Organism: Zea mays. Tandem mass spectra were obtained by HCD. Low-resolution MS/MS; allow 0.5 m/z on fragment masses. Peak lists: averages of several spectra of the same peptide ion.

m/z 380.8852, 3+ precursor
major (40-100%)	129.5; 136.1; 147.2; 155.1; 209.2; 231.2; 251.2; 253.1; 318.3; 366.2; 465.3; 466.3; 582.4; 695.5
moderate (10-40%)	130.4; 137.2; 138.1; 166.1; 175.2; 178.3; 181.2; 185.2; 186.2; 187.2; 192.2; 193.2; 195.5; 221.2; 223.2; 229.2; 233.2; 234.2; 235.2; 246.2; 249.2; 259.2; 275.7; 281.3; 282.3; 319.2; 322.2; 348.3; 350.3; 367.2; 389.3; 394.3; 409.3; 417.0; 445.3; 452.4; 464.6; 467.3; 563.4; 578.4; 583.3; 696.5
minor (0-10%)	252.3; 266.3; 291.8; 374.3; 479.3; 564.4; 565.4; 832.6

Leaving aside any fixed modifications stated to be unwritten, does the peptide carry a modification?
The answer is no.

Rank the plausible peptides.
#1 VLHDLPGYVK: near certain, 99%

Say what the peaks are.
147.2 [y1]; 246.2 [y2]; 409.3 [y3]; 466.3 [y4]; 563.4 [y5]; 282.3 [y5^2+]; 348.3 [y9^3+]; 350.3 [b3]; 465.3 [b4]; 233.2 [b4^2+]; 578.4 [b5]; 229.2 [y2-NH3]; 185.2 [a2]; 322.2 [a3]; 136.1 [imm Y]; 467.3 [y4 M+1]; 564.4 [y5 M+1]

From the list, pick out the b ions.
b3, b4 and b5.

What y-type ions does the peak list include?
y1, y2, y3, y4, y5 and y9.